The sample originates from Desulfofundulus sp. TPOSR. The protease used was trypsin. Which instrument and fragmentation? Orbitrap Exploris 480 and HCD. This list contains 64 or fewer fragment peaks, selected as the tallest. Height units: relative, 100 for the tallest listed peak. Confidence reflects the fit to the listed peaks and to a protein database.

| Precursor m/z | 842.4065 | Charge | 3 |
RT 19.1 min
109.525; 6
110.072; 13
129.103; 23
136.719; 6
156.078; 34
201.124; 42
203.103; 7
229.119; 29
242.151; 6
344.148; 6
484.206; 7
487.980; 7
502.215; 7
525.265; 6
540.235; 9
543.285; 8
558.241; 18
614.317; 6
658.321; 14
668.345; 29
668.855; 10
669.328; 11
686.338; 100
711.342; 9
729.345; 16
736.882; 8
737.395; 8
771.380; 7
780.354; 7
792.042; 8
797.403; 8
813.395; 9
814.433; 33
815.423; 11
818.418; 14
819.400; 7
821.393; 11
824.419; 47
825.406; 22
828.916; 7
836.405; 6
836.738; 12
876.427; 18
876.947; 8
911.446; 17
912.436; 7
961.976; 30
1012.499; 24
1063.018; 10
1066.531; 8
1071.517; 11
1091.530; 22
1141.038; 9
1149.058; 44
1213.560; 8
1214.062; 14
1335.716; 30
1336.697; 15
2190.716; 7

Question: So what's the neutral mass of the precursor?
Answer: 2524.198 Da, which is the difference m/z − 1.00728 multiplied by 3.

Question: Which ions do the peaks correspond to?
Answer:
  110.072 imm(H)
  156.078 y1
  201.124 a2
  203.103 internal TT
  229.119 b2
  344.148 b3
  484.206 b5-H2O
  502.215 b5
  668.345 y11^2+
  736.882 y12^2+
  818.418 y13^2+
  836.405 precursor-H2O^3+
  836.738 precursor-NH3^3+
  911.446 y15^2+
  961.976 y16^2+
  1012.499 y17^2+
  1063.018 y18^2+
  1091.530 y19^2+
  1149.058 y20^2+
  1213.560 y21^2+
  1214.062 y21^2+ iso1
  1335.716 y11

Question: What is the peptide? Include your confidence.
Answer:
  VEDGTTTADYHPEEINRQVTIH	high

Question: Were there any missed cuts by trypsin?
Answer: Count: 1. Location: after R17.